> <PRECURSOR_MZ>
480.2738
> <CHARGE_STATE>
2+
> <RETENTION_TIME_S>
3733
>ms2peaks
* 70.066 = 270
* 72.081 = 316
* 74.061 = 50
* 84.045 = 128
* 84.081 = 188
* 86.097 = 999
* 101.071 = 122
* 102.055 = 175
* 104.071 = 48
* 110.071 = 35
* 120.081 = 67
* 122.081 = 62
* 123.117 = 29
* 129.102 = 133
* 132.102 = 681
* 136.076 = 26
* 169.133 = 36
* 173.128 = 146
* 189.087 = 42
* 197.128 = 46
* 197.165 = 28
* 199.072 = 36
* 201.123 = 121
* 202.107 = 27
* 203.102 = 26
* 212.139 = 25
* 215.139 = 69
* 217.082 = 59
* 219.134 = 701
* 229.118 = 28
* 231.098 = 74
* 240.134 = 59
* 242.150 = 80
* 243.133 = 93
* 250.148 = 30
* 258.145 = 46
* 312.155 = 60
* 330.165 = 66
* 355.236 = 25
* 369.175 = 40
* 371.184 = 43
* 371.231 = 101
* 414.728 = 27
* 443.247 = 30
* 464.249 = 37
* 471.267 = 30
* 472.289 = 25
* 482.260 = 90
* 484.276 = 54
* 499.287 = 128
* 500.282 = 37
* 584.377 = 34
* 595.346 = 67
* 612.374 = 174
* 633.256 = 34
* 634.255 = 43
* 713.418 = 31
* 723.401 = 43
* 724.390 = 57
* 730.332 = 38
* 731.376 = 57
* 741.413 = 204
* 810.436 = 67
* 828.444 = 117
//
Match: KEIQLESL
Confidence in the match: 0.99
Competing matches: -
Modified residues: none; Chemical formula: C42H74N10O15; Calculated mass: 958.5335 Da; Mass error: -0.5 ppm; Matched intensity: 73%; Backbone bonds with an ion: 6 of 7; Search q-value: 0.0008; Protein's organism: Homo sapiens; Residues the ladder does not order: K1-E2
Fragment annotation: 132.102 y1 +L, 219.134 y2 +S, 258.145 b2 +KE, 371.231 b3 +I, 499.287 b4 +Q, 250.148 b4++, 612.374 b5 +L, 741.413 b6 +E, 828.444 b7 +S, 414.728 b7++, 201.123 y2-H2O, 330.165 y3-H2O, 443.247 y4-H2O, 240.134 b2-H2O, 482.260 b4-NH3, 595.346 b5-NH3, 723.401 b6-H2O, 724.390 b6-NH3, 810.436 b7-H2O, 584.377 a5, 713.418 a6, 471.267 precursor-H2O++, 189.087 int. ES-CO, 199.072 int. ES-H2O, 215.139 int. EI-CO, 217.082 int. ES, 242.150 int. IQ, 243.133 int. EI, 355.236 int. IQL, 484.276 int. EIQL, 84.045 Imm-E-H2O, 84.081 Imm-K-NH3, 86.097 Imm-L/I, 101.071 Imm-Q, 102.055 Imm-E

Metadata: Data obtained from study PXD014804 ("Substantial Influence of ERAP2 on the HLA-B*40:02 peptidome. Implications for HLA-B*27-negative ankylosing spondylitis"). The sample material stems from Homo sapiens. Conditions of this sample: strain: HMy2.C1R transfected with HLA-B*40:02; material: B lymphoblastoid cells; extract: HLA class I-bound peptides (W6/32 immunoaffinity, acid elution). The peptides under study were measured in the absence of a protease digestion step. These are HCD spectra acquired on Q Exactive.